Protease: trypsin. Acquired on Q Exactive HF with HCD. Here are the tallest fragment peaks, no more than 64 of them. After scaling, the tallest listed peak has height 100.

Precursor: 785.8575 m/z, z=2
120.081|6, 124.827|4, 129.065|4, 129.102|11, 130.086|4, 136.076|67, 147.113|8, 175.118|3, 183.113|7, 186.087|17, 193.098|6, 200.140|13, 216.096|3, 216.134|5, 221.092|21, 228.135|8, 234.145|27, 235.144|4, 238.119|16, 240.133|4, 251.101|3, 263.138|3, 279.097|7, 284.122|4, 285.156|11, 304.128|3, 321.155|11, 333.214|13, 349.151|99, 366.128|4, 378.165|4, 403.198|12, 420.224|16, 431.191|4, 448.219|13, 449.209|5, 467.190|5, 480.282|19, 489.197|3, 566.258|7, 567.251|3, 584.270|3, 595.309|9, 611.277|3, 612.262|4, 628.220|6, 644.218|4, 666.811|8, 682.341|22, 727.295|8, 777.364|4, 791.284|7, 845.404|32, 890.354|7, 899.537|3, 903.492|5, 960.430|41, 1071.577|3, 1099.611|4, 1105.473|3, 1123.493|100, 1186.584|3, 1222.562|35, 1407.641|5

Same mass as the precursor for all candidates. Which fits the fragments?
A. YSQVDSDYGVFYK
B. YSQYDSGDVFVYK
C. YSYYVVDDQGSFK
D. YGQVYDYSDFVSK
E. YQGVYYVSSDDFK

Best fit: D
Count of matched b and y ions: 3 for A, 3 for B, 4 for C, 15 for D and 8 for E.

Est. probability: 99%
Peak identities: imm(F) = 120.08; y1-H2O = 129.10; y1-NH3 = 130.09; imm(Y) = 136.08; y1 = 147.11; internal GQ = 186.09; a2 = 193.10; internal QV-CO = 200.14; y2-H2O = 216.13; b2 = 221.09; internal QV = 228.14; y2 = 234.15; internal VY-CO = 235.14; internal YS = 251.10; internal VY = 263.14; internal YD = 279.10; internal GQV = 285.16; a3 = 321.16; y3 = 333.21; b3 = 349.15; internal DYS = 366.13; internal VYD = 378.17; a4 = 420.22; b4-NH3 = 431.19; b4 = 448.22; y4 = 480.28; y5 = 595.31; b5 = 611.28; y11-H2O 2+ = 666.81; y6 = 682.34; y7 = 845.40; y8 = 960.43; y9 = 1123.49; y10 = 1222.56; y12 = 1407.64